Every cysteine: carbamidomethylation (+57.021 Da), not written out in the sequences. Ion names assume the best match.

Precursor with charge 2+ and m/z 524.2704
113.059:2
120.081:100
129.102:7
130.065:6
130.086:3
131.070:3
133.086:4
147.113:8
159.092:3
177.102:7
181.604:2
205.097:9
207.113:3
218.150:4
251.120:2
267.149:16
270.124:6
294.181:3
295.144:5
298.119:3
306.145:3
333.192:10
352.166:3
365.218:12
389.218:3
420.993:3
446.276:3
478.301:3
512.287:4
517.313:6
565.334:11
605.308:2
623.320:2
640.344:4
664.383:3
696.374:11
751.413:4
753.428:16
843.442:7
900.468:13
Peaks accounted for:
  147.113 y1
  218.150 y2
  365.218 y3
  478.301 y4
  565.334 y5
  696.374 y6
  843.442 y7
  900.468 y8
  205.097 b2
  352.166 b3
  129.102 y1-H2O
  130.086 y1-NH3
  177.102 a2
  120.081 Imm-F
Proposed peptide: FGFMSIFAK, 0.99
Molecular formula: C52H74N10O11S | Theoretical neutral mass: 1046.5259 Da | Precursor mass error: +0.3 ppm | Cleavages seen: 8 of 8 | Protein match: Dihydrolipoyllysine-residue succinyltransferase component of 2-oxoglutarate dehydrogenase complex, mitochondrial (Dlst, Q9VGQ1) | Residues: 295-303 | Taxon: Drosophila melanogaster | Precursor neutral mass: 1046.526 Da | Residues whose order the peaks leave open: none

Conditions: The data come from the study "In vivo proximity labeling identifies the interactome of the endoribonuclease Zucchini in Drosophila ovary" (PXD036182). The specimen is from Drosophila melanogaster. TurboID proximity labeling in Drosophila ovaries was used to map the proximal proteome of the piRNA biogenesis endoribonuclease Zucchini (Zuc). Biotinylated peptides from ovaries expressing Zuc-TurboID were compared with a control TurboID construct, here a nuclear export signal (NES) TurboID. The sample: material: ovary; extract: streptavidin-enriched biotinylated peptides. Enzyme used for proteolysis: trypsin. Instrument used: Orbitrap Eclipse. Fragmentation used: HCD.